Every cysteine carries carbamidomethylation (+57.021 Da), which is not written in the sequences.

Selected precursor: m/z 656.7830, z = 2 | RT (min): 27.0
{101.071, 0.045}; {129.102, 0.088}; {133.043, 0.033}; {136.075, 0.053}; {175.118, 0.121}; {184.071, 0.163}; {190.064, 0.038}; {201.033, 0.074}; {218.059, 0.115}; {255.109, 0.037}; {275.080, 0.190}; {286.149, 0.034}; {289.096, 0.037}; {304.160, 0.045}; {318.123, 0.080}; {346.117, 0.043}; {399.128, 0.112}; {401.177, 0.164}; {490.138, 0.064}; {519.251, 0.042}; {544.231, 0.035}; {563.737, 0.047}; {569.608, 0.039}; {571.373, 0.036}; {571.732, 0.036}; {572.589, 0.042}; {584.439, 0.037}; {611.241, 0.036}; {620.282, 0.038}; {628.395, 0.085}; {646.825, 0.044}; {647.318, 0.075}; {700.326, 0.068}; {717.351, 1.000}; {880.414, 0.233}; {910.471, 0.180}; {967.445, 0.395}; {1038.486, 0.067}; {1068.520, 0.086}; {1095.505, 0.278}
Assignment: GCGASYPTSQER, probability 0.99
Calculated mass: 1311.5514 Da | Precursor mass error: +0.1 ppm | Intensity explained: 66% | Backbone bonds with an ion: 8 of 11 | Protein: Spermatogenesis-associated protein 31E1 (SPATA31E1, Q6ZUB1) | Protein positions: 544-555 | Organism: Homo sapiens
Marked peaks:
{101.071, 0.045} = Imm-Q; {129.102, 0.088} = ?; {133.043, 0.033} = Imm-C(cam); {136.075, 0.053} = Imm-Y; {175.118, 0.121} = y1; {184.071, 0.163} = ?; {190.064, 0.038} = a2; {201.033, 0.074} = ?; {218.059, 0.115} = b2; {255.109, 0.037} = ?; {275.080, 0.190} = b3; {286.149, 0.034} = y2-H2O; {289.096, 0.037} = internal CGA; {304.160, 0.045} = y2; {318.123, 0.080} = a4; {346.117, 0.043} = b4; {399.128, 0.112} = ?; {401.177, 0.164} = ?; {490.138, 0.064} = ?; {519.251, 0.042} = y4; {544.231, 0.035} = ?; {563.737, 0.047} = ?; {569.608, 0.039} = ?; {571.373, 0.036} = ?; {571.732, 0.036} = ?; {572.589, 0.042} = ?; {584.439, 0.037} = ?; {611.241, 0.036} = ?; {620.282, 0.038} = ?; {628.395, 0.085} = ?; {646.825, 0.044} = ?; {647.318, 0.075} = ?; {700.326, 0.068} = y6-NH3; {717.351, 1.000} = y6; {880.414, 0.233} = y7; {910.471, 0.180} = ?; {967.445, 0.395} = y8; {1038.486, 0.067} = y9; {1068.520, 0.086} = ?; {1095.505, 0.278} = y10

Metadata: Material from Homo sapiens was analysed. Recorded for this sample: material: ejaculated spermatozoa. enzyme=trypsin. Ions fragmented via HCD.